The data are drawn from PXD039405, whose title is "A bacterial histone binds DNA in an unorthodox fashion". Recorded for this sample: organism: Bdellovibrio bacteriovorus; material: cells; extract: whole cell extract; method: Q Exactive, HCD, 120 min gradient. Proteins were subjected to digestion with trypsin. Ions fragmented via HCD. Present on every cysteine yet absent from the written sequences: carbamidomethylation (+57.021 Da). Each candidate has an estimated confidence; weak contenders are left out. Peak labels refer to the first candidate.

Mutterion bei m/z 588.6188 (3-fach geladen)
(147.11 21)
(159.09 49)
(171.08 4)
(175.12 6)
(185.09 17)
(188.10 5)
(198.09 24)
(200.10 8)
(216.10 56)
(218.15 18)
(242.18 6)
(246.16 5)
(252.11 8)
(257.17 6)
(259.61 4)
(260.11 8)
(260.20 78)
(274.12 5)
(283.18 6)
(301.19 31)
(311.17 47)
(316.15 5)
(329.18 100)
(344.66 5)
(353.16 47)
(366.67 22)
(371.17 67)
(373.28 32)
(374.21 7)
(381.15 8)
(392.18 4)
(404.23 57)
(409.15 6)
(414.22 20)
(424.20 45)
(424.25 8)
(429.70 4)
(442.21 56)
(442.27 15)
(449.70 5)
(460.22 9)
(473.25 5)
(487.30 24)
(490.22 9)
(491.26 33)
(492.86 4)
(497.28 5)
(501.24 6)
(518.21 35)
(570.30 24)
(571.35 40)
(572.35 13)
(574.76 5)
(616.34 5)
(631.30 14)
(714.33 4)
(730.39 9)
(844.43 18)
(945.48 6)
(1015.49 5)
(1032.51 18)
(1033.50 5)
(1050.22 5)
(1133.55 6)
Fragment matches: 175.12 y1; 246.16 y2; 252.11 b2; 259.61 b4^2; 316.15 b5^2; 353.16 a3; 366.67 b6^2; 374.21 y3; 381.15 b3; 473.25 y8^2; 487.30 y4; 490.22 a4; 518.21 b4; 574.76 b10^2; 616.34 y5; 631.30 b5; 714.33 b6-H2O; 730.39 y6; 844.43 y7; 945.48 y8; 1015.49 y9-NH3; 1032.51 y9; 1133.55 y10
Best match: HNEHLTSTNNELQAR
Probability correct: 99%
Monoisotopic mass: 1762.8347 Da
Error: -0.1 ppm
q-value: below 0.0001
Protein's organism: Bdellovibrio bacteriovorus